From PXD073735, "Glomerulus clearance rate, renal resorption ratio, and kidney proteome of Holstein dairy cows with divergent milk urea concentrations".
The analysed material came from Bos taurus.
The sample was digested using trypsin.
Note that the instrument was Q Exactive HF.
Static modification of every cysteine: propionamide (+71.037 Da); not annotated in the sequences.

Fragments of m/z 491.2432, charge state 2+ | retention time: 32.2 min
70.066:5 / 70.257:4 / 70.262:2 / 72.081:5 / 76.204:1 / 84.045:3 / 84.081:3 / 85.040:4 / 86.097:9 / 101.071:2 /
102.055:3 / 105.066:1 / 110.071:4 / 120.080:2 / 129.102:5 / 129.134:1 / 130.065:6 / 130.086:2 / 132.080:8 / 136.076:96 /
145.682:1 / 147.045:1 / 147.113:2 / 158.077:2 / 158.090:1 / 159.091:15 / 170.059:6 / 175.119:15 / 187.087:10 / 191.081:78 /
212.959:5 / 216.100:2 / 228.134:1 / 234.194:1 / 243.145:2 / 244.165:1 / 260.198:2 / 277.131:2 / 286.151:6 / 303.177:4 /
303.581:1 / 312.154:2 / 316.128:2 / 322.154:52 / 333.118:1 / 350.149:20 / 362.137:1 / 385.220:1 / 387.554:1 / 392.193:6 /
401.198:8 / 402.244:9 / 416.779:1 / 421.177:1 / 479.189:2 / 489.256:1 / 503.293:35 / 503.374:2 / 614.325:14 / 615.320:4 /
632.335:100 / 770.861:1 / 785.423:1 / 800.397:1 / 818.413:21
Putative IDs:
#1 YWETVQR [0.99]
Molecular formula: C45H64N12O13
Monoisotopic mass: 980.4716 Da
Precursor error: +0.3 ppm
Intensity explained: 68%
Backbone bonds with an ion: 6 of 6
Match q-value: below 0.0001
Observed mass: 980.472 Da
Residues whose order the peaks leave open: none
Interpreted peaks: Imm-V (72.08) | Imm-E-H2O (84.05) | Imm-Q (101.07) | Imm-E (102.06) | Imm-Y (136.08) | y1-NH3 (158.09) | Imm-W (159.09) | y1 (175.12) | int VQ (228.13) | y4-H2O++ (243.15) | y2-NH3 (286.15) | y2 (303.18) | int WE (316.13) | a2 (322.15) | b2 (350.15) | y3-NH3 (385.22) | y6-NH3++ (401.20) | y3 (402.24) | b3 (479.19) | y4 (503.29) | y5-H2O (614.33) | y5 (632.34) | y6-H2O (800.40) | y6 (818.41)